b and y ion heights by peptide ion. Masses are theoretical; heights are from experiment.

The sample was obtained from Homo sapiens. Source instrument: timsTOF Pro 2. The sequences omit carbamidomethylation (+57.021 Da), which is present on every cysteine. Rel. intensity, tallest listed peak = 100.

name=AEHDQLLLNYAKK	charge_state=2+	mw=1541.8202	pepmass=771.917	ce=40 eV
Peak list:
m/z 275.208 y 88 ann y2
m/z 338.146 y 54 ann b3
m/z 453.173 y 77 ann b4
m/z 509.308 y 100 ann y4
m/z 581.231 y 88 ann b5
m/z 623.351 y 48 ann y5
m/z 694.315 y 37 ann b6
m/z 736.435 y 41 ann y6
m/z 807.400 y 32 ann b7
m/z 849.519 y 26 ann y7
m/z 920.484 y 40 ann b8
m/z 962.603 y 34 ann y8
m/z 1090.662 y 25 ann y9
m/z 1197.590 y 39 ann b10
m/z 1205.689 y 53 ann y10
$$$$

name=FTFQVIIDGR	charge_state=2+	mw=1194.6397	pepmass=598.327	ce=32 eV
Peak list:
m/z 347.167 y 24 ann y3
m/z 396.192 y 23 ann b3
m/z 460.251 y 38 ann y4
m/z 524.250 y 26 ann b4
m/z 573.336 y 39 ann y5
m/z 623.319 y 43 ann b5
m/z 672.404 y 100 ann y6
m/z 736.403 y 30 ann b6
m/z 800.462 y 71 ann y7
m/z 947.531 y 42 ann y8
m/z 1048.579 y 26 ann y9
$$$$

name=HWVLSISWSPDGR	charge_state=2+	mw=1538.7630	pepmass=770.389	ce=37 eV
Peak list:
m/z 324.146 y 90 ann b2
m/z 423.214 y 51 ann b3
m/z 444.220 y 50 ann y4
m/z 531.252 y 30 ann y5
m/z 536.298 y 45 ann b4
m/z 623.330 y 46 ann b5
m/z 717.331 y 14 ann y6
m/z 736.414 y 72 ann b6
m/z 804.363 y 58 ann y7
m/z 823.446 y 40 ann b7
m/z 917.448 y 43 ann y8
m/z 1004.480 y 100 ann y9
m/z 1009.525 y 33 ann b8
m/z 1096.557 y 28 ann b9
m/z 1117.564 y 33 ann y10
m/z 1216.632 y 37 ann y11
m/z 1308.637 y 57 ann b11
m/z 1365.659 y 20 ann b12
m/z 1402.711 y 17 ann y12
$$$$

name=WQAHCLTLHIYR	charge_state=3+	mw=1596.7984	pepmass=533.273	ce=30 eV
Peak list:
m/z 294.666 y 50 ann y4(2+)
m/z 315.145 y 40 ann b2
m/z 338.182 y 17 ann y2
m/z 351.208 y 34 ann y5(2+)
m/z 386.182 y 25 ann b3
m/z 401.732 y 46 ann y6(2+)
m/z 451.266 y 25 ann y3
m/z 458.274 y 47 ann y7(2+)
m/z 538.289 y 36 ann y8(2+)
m/z 574.277 y 39 ann b9(2+)
m/z 588.325 y 13 ann y4
m/z 606.819 y 100 ann y9(2+)
m/z 642.338 y 26 ann y10(2+)
m/z 683.272 y 29 ann b5
m/z 701.409 y 40 ann y5
m/z 706.367 y 82 ann y11(2+)
m/z 712.351 y 44 ann b11(2+)
m/z 796.356 y 26 ann b6
m/z 802.457 y 91 ann y6
m/z 897.404 y 17 ann b7
m/z 915.541 y 67 ann y7
m/z 1010.488 y 43 ann b8
m/z 1075.572 y 65 ann y8
$$$$

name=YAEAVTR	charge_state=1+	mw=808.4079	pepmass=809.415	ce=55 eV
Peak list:
m/z 364.150 y 100 ann b3
m/z 375.235 y 36 ann y3
m/z 435.187 y 50 ann b4
m/z 446.272 y 68 ann y4
m/z 534.256 y 72 ann b5
m/z 575.315 y 43 ann y5
m/z 646.352 y 71 ann y6
$$$$

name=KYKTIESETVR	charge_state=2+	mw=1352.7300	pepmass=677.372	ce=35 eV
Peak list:
m/z 375.235 y 76 ann y3
m/z 420.261 y 89 ann b3
m/z 521.308 y 72 ann b4
m/z 591.310 y 56 ann y5
m/z 634.392 y 72 ann b5
m/z 720.352 y 60 ann y6
m/z 833.436 y 26 ann y7
m/z 934.484 y 100 ann y8
m/z 979.509 y 80 ann b8
m/z 1179.626 y 64 ann b10
m/z 1225.642 y 11 ann y10
$$$$

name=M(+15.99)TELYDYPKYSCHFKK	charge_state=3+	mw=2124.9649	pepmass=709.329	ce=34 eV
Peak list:
m/z 249.090 y 26 ann b2
m/z 378.133 y 31 ann b3
m/z 491.217 y 23 ann b4
m/z 597.808 y 62 ann y9(2+)
m/z 654.280 y 36 ann b5
m/z 679.340 y 58 ann y10(2+)
m/z 736.853 y 68 ann y11(2+)
m/z 769.307 y 23 ann b6
m/z 818.385 y 100 ann y12(2+)
m/z 874.927 y 64 ann y13(2+)
m/z 939.448 y 49 ann y14(2+)
m/z 989.972 y 44 ann y15(2+)
m/z 1194.609 y 35 ann y9
m/z 1357.672 y 30 ann y10
$$$$

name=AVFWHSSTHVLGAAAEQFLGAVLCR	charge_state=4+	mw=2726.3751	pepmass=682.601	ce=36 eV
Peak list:
m/z 448.234 y 90 ann y3
m/z 527.249 y 62 ann b9(2+)
m/z 547.302 y 82 ann y4
m/z 618.339 y 36 ann y5
m/z 633.325 y 51 ann b11(2+)
m/z 661.836 y 100 ann b12(2+)
m/z 675.361 y 71 ann y6
m/z 697.354 y 79 ann b13(2+)
m/z 732.873 y 96 ann b14(2+)
m/z 768.391 y 80 ann b15(2+)
m/z 788.445 y 61 ann y7
m/z 815.383 y 33 ann b7
m/z 832.913 y 40 ann b16(2+)
m/z 896.942 y 67 ann b17(2+)
m/z 970.476 y 76 ann b18(2+)
m/z 1152.558 y 19 ann b10
m/z 1192.614 y 48 ann y10
m/z 1664.818 y 78 ann b16
$$$$

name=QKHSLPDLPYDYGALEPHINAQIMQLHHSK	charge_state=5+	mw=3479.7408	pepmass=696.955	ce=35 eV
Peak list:
m/z 371.204 y 64 ann y3
m/z 508.263 y 76 ann y4
m/z 621.347 y 68 ann y5
m/z 647.825 y 100 ann b11(2+)
m/z 749.405 y 94 ann y6
m/z 778.909 y 29 ann y13(2+)
m/z 827.436 y 72 ann y14(2+)
m/z 880.446 y 49 ann y7
m/z 891.957 y 71 ann y15(2+)
m/z 948.499 y 60 ann y16(2+)
m/z 984.018 y 73 ann y17(2+)
m/z 993.530 y 90 ann y8
m/z 1012.528 y 44 ann y18(2+)
m/z 1016.552 y 50 ann b9
m/z 1094.060 y 63 ann y19(2+)
m/z 1121.588 y 18 ann y9
m/z 1151.573 y 51 ann y20(2+)
m/z 1192.625 y 65 ann y10
m/z 1233.105 y 46 ann y21(2+)
m/z 1306.668 y 36 ann y11
m/z 1338.174 y 79 ann y23(2+)
$$$$

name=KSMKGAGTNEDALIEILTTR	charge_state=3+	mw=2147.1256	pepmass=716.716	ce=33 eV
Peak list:
m/z 276.167 y 50 ann y2
m/z 490.298 y 24 ann y4
m/z 502.745 y 43 ann b10(2+)
m/z 560.259 y 45 ann b11(2+)
m/z 595.777 y 49 ann b12(2+)
m/z 603.328 y 9 ann b6
m/z 603.382 y 25 ann y5
m/z 652.319 y 53 ann b13(2+)
m/z 694.375 y 43 ann y12(2+)
m/z 708.861 y 56 ann b14(2+)
m/z 732.425 y 100 ann y6
m/z 773.383 y 49 ann b15(2+)
m/z 829.925 y 27 ann b16(2+)
m/z 837.439 y 60 ann y16(2+)
m/z 845.509 y 41 ann y7
m/z 875.440 y 27 ann b9
m/z 886.467 y 10 ann b17(2+)
m/z 958.593 y 38 ann y8
m/z 1029.630 y 31 ann y9
m/z 1119.510 y 35 ann b11
m/z 1144.657 y 19 ann y10
m/z 1190.547 y 45 ann b12
m/z 1303.631 y 25 ann b13
$$$$

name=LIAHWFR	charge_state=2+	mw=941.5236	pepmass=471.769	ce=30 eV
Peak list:
m/z 298.213 y 13 ann b3
m/z 322.187 y 27 ann y2
m/z 435.271 y 9 ann b4
m/z 508.267 y 45 ann y3
m/z 621.351 y 27 ann b5
m/z 645.326 y 27 ann y4
m/z 716.363 y 100 ann y5
m/z 829.447 y 19 ann y6
$$$$

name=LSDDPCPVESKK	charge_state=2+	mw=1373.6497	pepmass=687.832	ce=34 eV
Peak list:
m/z 275.208 y 82 ann y2
m/z 362.240 y 66 ann y3
m/z 431.177 y 81 ann b4
m/z 491.282 y 93 ann y4
m/z 528.230 y 40 ann b5
m/z 687.404 y 44 ann y6
m/z 688.261 y 47 ann b6
m/z 847.434 y 84 ann y7
m/z 884.382 y 47 ann b8
m/z 944.487 y 100 ann y8
m/z 1174.541 y 66 ann y10
$$$$

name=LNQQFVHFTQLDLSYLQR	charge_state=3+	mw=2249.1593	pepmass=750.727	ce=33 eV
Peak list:
m/z 356.193 y 22 ann b3
m/z 579.325 y 43 ann y4
m/z 622.315 y 46 ann b10(2+)
m/z 631.320 y 54 ann b5
m/z 666.357 y 100 ann y5
m/z 678.857 y 53 ann b11(2+)
m/z 730.388 y 21 ann b6
m/z 736.370 y 62 ann b12(2+)
m/z 760.896 y 59 ann y12(2+)
m/z 779.441 y 24 ann y6
m/z 810.431 y 40 ann y13(2+)
m/z 836.428 y 53 ann b14(2+)
m/z 867.447 y 15 ann b7
m/z 883.965 y 39 ann y14(2+)
m/z 894.468 y 52 ann y7
m/z 947.994 y 36 ann y15(2+)
m/z 1007.552 y 34 ann y8
m/z 1012.023 y 53 ann y16(2+)
m/z 1069.045 y 45 ann y17(2+)
m/z 1115.563 y 50 ann b9
m/z 1135.611 y 50 ann y9
m/z 1243.622 y 33 ann b10
$$$$

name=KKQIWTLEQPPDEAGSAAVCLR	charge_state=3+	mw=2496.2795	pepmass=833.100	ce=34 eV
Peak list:
m/z 385.256 y 9 ann b3
m/z 448.234 y 30 ann y3
m/z 498.340 y 36 ann b4
m/z 514.300 y 35 ann b8(2+)
m/z 547.302 y 27 ann y4
m/z 578.330 y 58 ann b9(2+)
m/z 618.339 y 24 ann y5
m/z 626.856 y 45 ann b10(2+)
m/z 671.825 y 100 ann y13(2+)
m/z 684.419 y 25 ann b5
m/z 689.376 y 20 ann y6
m/z 732.896 y 29 ann b12(2+)
m/z 735.854 y 50 ann y14(2+)
m/z 776.408 y 27 ann y7
m/z 785.467 y 21 ann b6
m/z 797.417 y 20 ann b13(2+)
m/z 800.375 y 43 ann y15(2+)
m/z 832.936 y 31 ann b14(2+)
m/z 833.430 y 90 ann y8
m/z 861.446 y 31 ann b15(2+)
m/z 898.551 y 27 ann b7
m/z 904.467 y 19 ann y9
m/z 976.000 y 57 ann b18(2+)
m/z 1000.481 y 23 ann y18(2+)
m/z 1025.534 y 3 ann b19(2+)
m/z 1027.594 y 19 ann b8
m/z 1033.510 y 18 ann y10
m/z 1148.536 y 19 ann y11
m/z 1155.652 y 48 ann b9
m/z 1245.589 y 29 ann y12
m/z 1342.642 y 22 ann y13
m/z 1464.785 y 18 ann b12
m/z 1470.701 y 3 ann y14
$$$$